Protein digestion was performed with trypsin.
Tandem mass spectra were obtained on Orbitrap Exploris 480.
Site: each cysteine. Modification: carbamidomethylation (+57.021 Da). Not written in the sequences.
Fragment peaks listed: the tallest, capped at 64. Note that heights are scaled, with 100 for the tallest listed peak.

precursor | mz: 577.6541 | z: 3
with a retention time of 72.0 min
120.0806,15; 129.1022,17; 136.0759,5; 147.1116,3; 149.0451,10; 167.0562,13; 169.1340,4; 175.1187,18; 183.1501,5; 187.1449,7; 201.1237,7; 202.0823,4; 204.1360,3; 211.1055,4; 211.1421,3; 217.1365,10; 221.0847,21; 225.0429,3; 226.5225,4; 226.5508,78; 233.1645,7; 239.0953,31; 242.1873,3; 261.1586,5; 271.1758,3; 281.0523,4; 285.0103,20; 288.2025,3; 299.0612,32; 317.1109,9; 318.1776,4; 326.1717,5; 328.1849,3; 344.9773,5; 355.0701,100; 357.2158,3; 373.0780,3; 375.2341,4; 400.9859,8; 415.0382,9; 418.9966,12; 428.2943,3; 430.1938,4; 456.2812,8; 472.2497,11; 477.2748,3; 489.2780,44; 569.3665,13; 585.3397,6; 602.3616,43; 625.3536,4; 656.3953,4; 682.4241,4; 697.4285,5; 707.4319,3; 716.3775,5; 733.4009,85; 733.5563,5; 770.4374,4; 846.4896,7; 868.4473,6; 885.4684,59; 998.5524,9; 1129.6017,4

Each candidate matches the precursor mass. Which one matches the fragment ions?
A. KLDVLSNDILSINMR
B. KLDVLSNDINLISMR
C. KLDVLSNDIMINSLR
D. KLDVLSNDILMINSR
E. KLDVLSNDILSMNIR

Answer: C (KLDVLSNDIMINSLR).

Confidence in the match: almost certain
Interpreted peaks: y1 at 175.1187; internal LS at 201.1237; internal SN at 202.0823; b2 at 242.1873; y2-NH3 at 271.1758; y2 at 288.2025; internal SND at 317.1109; internal LDV at 328.1849; b3 at 357.2158; y3 at 375.2341; internal LSND at 430.1938; b4 at 456.2812; y4-NH3 at 472.2497; y4 at 489.2780; b5 at 569.3665; y5-NH3 at 585.3397; y5 at 602.3616; b6 at 656.3953; y6-NH3 at 716.3775; y6 at 733.4009; b7 at 770.4374; y7 at 846.4896; b8-NH3 at 868.4473; b8 at 885.4684; b9 at 998.5524; b10 at 1129.6017